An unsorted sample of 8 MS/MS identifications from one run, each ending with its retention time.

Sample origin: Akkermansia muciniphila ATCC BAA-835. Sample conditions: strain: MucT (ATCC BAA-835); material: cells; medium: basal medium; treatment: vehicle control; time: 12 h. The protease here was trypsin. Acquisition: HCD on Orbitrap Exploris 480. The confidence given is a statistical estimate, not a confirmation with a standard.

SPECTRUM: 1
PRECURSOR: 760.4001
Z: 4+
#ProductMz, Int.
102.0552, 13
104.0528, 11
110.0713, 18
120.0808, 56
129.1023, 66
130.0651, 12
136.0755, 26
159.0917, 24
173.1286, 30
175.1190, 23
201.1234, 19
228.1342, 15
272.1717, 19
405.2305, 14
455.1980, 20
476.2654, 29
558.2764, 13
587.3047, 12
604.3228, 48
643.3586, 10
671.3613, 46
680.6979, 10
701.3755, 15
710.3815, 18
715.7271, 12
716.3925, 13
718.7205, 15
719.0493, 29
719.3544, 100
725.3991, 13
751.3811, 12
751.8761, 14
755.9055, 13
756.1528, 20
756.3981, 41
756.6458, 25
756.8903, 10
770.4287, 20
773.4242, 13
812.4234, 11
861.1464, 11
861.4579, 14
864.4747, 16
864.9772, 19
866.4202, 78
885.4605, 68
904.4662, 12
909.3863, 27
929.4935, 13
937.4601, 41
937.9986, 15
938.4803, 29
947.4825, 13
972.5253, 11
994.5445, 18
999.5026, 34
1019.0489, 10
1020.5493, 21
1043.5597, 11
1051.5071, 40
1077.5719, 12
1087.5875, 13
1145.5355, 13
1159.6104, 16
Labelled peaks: 719.3544 (y6); 866.4202 (y7); 885.4605 (b7); 120.0808 (immonium F); 604.3228 (y5); 671.3613 (b5); 937.4601 (y8); 756.3981 (p-NH3 4+ iso1); 1051.5071 (y9); 999.5026 (b8); 173.1286 (internal-SL-CO); 476.2654 (y4); 719.0493 (y18 3+ iso1); 756.6458 (p-NH3 4+ iso2); 159.0917 (immonium W); 175.1190 (y1); 1020.5493 (y17 2+); 770.4287 (b6); 756.1528 (p-NH3 4+); 864.9772 (b14 2+ iso1); 201.1234 (internal-SL); 994.5445 (b16 2+); 864.4747 (b14 2+); 718.7205 (y18 3+); 937.9986 (b15 2+); 228.1342 (internal-LN); 701.3755 (b17 3+); 405.2305 (y3); 755.9055 (p-H2O 4+); 558.2764 (b4); 929.4935 (b15-NH3 2+); 587.3047 (y5-NH3); 1077.5719 (y18 2+); 104.0528 (immonium M); 812.4234 (b20 3+); 680.6979 (y17 3+); 756.8903 (p-NH3 4+ iso3)
Possible sequences: {"RQWSLVDNPSLRFKFLNAFDQAMVR": "99%"}
RT (min): 42.9

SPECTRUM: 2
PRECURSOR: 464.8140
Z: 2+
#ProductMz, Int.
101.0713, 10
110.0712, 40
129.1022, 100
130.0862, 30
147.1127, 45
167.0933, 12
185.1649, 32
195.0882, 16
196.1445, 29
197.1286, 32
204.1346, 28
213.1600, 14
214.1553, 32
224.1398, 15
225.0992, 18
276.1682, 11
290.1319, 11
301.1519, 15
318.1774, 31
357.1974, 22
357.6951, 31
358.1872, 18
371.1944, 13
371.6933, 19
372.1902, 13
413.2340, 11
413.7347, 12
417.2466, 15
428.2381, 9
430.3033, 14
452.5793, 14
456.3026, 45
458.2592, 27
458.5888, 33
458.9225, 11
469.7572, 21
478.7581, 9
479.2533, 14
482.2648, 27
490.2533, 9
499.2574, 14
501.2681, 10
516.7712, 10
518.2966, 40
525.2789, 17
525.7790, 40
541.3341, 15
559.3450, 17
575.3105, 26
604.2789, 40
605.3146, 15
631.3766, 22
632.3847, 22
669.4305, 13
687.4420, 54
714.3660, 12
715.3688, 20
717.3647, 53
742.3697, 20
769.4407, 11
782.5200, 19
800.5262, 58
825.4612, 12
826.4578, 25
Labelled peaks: 129.1022 (y1-H2O); 800.5262 (y7); 687.4420 (y6); 147.1127 (y1); 456.3026 (p-NH3 2+); 130.0862 (y1-NH3); 782.5200 (b7); 559.3450 (y5); 541.3341 (y5-H2O); 430.3033 (y4); 669.4305 (b6)
Possible sequences: {"KLKELGLK": "99%"}
Probable second peptide in the scan: QLVSHGHITVNGK (3+), giving 204.1346 (y2); 318.1774 (y3); 417.2466 (y4); 518.2966 (y5); 631.3766 (y6); 825.4612 (y8)
RT (min): 10.8

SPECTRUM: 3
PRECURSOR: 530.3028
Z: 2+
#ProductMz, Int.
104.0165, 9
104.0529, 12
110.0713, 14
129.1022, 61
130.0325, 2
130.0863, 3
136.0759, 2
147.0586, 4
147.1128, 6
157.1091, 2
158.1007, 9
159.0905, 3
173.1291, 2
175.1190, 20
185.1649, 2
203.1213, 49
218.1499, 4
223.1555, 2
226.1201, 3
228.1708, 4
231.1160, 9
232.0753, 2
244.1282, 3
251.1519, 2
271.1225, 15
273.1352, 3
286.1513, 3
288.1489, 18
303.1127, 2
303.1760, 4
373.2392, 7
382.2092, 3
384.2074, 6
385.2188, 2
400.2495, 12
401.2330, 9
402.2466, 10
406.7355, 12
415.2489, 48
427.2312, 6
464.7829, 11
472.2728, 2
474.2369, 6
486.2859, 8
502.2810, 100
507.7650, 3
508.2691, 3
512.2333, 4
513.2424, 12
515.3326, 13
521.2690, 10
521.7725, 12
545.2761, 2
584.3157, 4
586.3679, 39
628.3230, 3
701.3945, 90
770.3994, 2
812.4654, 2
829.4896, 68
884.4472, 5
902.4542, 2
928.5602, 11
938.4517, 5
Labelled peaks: 701.3945 (y6); 829.4896 (y7); 203.1213 (a2); 415.2489 (y7 2+); 586.3679 (y5); 175.1190 (y1); 515.3326 (y4); 406.7355 (y7-NH3 2+); 104.0529 (immonium M); 928.5602 (y8); 464.7829 (y8 2+); 402.2466 (y3); 231.1160 (b2); 474.2369 (b4); 228.1708 (internal-VK); 303.1760 (y2); 244.1282 (internal-KD); 286.1513 (y2-NH3); 545.2761 (b5); 812.4654 (y7-NH3); 157.1091 (y1-H2O); 385.2188 (y3-NH3)
Possible sequences: {"MVKDAIVQR": "99%"}
RT (min): 10.9

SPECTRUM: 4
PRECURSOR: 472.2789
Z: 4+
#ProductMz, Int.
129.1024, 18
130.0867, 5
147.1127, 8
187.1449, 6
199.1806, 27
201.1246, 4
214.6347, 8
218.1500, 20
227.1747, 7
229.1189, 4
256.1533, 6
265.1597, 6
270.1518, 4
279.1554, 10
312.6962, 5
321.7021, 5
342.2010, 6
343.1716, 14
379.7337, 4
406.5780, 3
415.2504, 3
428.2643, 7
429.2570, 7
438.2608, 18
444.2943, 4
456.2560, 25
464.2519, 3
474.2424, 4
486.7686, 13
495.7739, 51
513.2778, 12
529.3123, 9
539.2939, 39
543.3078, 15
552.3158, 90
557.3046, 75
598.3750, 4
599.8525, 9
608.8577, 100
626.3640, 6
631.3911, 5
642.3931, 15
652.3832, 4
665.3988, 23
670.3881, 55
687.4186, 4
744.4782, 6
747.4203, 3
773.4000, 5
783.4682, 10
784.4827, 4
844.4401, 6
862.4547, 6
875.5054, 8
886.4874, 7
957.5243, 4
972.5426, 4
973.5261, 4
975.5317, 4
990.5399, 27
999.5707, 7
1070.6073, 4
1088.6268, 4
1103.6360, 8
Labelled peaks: 608.8577 (y10 2+); 552.3158 (y9 2+); 557.3046 (b5); 670.3881 (b6); 495.7739 (y8 2+); 539.2939 (b5-H2O); 199.1806 (internal-IL-CO); 990.5399 (y8); 456.2560 (b4); 665.3988 (y11 2+); 218.1500 (y2); 129.1024 (y1-H2O); 438.2608 (y7 2+); 642.3931 (a6); 543.3078 (y9-H2O 2+); 343.1716 (b3); 486.7686 (y8-H2O 2+); 783.4682 (b7); 279.1554 (b5 2+); 529.3123 (a5); 599.8525 (y10-H2O 2+); 147.1127 (y1); 875.5054 (y7); 428.2643 (a4); 429.2570 (y7-H2O 2+); 227.1747 (internal-IL); 342.2010 (internal-LID); 744.4782 (y6); 631.3911 (y5); 130.0867 (y1-NH3); 201.1246 (y2-NH3); 229.1189 (internal-DI); 270.1518 (b5-H2O 2+); 652.3832 (b6-H2O)
Possible sequences: {"ARDITILIDMIRKEAK": "99%"}
RT (min): 38.2

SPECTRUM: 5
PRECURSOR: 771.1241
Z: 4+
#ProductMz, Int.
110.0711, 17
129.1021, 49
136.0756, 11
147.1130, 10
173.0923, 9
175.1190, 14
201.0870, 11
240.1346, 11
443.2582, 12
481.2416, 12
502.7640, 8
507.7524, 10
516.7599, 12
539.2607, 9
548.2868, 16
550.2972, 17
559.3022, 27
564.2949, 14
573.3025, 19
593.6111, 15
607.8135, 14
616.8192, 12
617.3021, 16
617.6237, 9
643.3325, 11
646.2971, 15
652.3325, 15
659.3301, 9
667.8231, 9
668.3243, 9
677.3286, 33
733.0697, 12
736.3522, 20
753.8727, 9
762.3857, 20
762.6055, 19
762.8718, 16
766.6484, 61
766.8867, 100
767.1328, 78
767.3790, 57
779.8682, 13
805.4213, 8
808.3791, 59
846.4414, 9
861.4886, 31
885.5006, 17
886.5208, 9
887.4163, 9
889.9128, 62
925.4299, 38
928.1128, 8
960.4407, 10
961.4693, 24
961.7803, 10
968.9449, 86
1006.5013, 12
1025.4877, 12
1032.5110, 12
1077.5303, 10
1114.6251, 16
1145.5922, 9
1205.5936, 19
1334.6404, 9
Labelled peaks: 968.9449 (y18 2+); 889.9128 (y16 2+); 808.3791 (y15 2+); 925.4299 (y17 2+); 677.3286 (y5); 961.4693 (b8); 762.3857 (b14 2+); 736.3522 (y13 2+); 573.3025 (b10 2+); 1205.5936 (y11); 110.0711 (immonium H); 548.2868 (y4); 646.2971 (y18 3+); 652.3325 (b12 2+); 593.6111 (y16 3+); 607.8135 (b11-H2O 2+); 564.2949 (b10-H2O 2+); 175.1190 (y1); 779.8682 (y14 2+); 1006.5013 (y8); 481.2416 (b8 2+); 516.7599 (b9 2+); 1025.4877 (y19 2+); 616.8192 (b11 2+); 1032.5110 (b9); 201.0870 (b2); 136.0756 (immonium Y); 643.3325 (b12-H2O 2+); 960.4407 (y18-NH3 2+); 507.7524 (b9-H2O 2+); 1077.5303 (y9); 173.0923 (a2); 668.3243 (y12 2+ iso1); 846.4414 (b7); 753.8727 (b14-NH3 2+); 667.8231 (y12 2+); 1334.6404 (y12); 1145.5922 (b10); 928.1128 (y25 3+); 805.4213 (y6)
Possible sequences: {"EAVKRFDDALSAYGSHEGAASNKEEMLR": "99%"}
RT (min): 24.2

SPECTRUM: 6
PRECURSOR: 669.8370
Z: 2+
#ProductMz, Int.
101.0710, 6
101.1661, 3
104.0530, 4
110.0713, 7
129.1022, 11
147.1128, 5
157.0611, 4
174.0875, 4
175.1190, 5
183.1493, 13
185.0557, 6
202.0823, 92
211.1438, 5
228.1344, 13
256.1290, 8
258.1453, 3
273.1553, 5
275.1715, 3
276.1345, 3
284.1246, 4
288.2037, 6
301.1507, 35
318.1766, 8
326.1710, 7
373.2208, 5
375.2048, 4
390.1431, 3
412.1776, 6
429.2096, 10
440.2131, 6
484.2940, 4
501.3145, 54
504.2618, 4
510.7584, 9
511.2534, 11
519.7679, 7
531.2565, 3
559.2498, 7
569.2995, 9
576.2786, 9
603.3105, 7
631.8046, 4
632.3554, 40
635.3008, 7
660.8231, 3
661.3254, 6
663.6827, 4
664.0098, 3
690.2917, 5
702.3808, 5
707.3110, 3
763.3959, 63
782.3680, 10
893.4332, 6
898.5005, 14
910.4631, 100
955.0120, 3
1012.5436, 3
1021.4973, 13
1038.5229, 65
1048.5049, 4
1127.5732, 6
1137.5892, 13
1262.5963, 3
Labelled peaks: 910.4631 (y7); 202.0823 (b2); 1038.5229 (y8); 763.3959 (y6); 501.3145 (y4); 632.3554 (y5); 301.1507 (b3); 1021.4973 (y8-NH3); 228.1344 (internal-VQ); 1137.5892 (y9); 511.2534 (y8-NH3 2+); 129.1022 (y1-H2O); 429.2096 (b4); 510.7584 (y8-H2O 2+); 569.2995 (y9 2+); 576.2786 (b5); 519.7679 (y8 2+); 559.2498 (b5-NH3); 185.0557 (b2-NH3); 101.0710 (immonium Q); 893.4332 (y7-NH3); 661.3254 (p-NH3 2+); 273.1553 (a3); 690.2917 (b6-NH3); 147.1128 (y1); 174.0875 (a2); 375.2048 (internal-VQF); 284.1246 (b3-NH3); 104.0530 (immonium M); 276.1345 (internal-QF)
Possible sequences: {"SNVQFMMPTRK": "99%"}
RT (min): 21.9

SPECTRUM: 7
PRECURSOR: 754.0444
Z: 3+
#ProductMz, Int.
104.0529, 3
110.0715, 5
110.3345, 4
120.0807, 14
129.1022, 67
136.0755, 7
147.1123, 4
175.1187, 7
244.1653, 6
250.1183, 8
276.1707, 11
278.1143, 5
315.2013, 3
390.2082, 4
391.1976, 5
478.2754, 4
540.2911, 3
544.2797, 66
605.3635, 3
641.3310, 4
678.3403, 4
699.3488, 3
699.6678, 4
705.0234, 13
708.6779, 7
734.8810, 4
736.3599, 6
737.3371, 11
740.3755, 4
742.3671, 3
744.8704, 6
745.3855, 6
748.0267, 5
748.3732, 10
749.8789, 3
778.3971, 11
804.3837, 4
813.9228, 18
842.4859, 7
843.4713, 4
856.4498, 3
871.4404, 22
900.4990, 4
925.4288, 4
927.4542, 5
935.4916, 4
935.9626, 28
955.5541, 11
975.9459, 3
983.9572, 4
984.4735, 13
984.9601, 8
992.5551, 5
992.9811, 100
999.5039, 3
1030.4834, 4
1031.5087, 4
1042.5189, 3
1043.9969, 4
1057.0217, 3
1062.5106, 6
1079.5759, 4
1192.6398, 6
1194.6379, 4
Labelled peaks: 992.9811 (y17 2+); 935.9626 (y16 2+); 871.4404 (y15 2+); 813.9228 (y14 2+); 120.0807 (immonium F); 984.4735 (y17-NH3 2+); 705.0234 (y18 3+); 276.1707 (b2); 778.3971 (y13 2+); 748.3732 (p-NH3 3+); 175.1187 (y1); 748.0267 (p-H2O 3+); 927.4542 (y16-NH3 2+); 110.0715 (immonium H); 678.3403 (y11 2+); 983.9572 (y17-H2O 2+); 390.2082 (b3); 734.8810 (y12 2+); 1057.0217 (y18 2+); 104.0529 (immonium M)
Possible sequences: {"FKNEDASLLMELERQHSGR": "99%"}
RT (min): 28.4

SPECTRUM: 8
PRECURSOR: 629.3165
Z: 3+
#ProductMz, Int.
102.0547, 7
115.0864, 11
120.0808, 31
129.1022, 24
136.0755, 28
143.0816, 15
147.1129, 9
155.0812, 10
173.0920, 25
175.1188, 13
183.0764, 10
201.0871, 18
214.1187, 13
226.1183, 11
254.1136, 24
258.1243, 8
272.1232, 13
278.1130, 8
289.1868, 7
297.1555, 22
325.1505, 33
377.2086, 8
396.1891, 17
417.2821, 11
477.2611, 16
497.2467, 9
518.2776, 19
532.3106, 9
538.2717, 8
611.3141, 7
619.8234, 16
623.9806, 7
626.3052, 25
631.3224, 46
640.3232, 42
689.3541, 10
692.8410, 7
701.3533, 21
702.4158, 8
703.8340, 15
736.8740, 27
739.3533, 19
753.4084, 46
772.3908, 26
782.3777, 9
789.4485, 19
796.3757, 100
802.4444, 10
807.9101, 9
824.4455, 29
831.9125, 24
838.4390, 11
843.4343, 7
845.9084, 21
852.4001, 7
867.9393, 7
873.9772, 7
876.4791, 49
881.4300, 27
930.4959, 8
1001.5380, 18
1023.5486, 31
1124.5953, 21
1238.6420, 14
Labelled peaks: 876.4791 (y9); 325.1505 (b4-H2O); 1023.5486 (y10); 120.0808 (immonium F); 136.0755 (immonium Y); 736.8740 (y14 2+); 772.3908 (y15 2+); 173.0920 (a2); 129.1022 (y1-H2O); 254.1136 (b3-H2O); 701.3533 (y13 2+); 1124.5953 (y11); 789.4485 (y8); 201.0871 (b2); 396.1891 (b5-H2O); 619.8234 (y12 2+); 143.0816 (internal-AA); 1238.6420 (y12); 214.1187 (internal-AAA); 272.1232 (b3); 417.2821 (y4); 115.0864 (internal-AA-CO); 183.0764 (b2-H2O); 532.3106 (y5); 807.9101 (y16 2+); 147.1129 (y1); 278.1130 (internal-YN); 702.4158 (y7); 843.4343 (y17 2+); 692.8410 (y13-NH3 2+); 102.0547 (a1); 289.1868 (y3); 611.3141 (y12-NH3 2+)
Possible sequences: {"EAAAAAYNTFSSAVDKAAK": "99%"}
Probable second peptide in the scan: AWAQIDTNALR (2+), giving 175.1188 (y1); 258.1243 (b2); 689.3541 (y6); 802.4444 (y7); 930.4959 (y8); 1001.5380 (y9)
RT (min): 29.0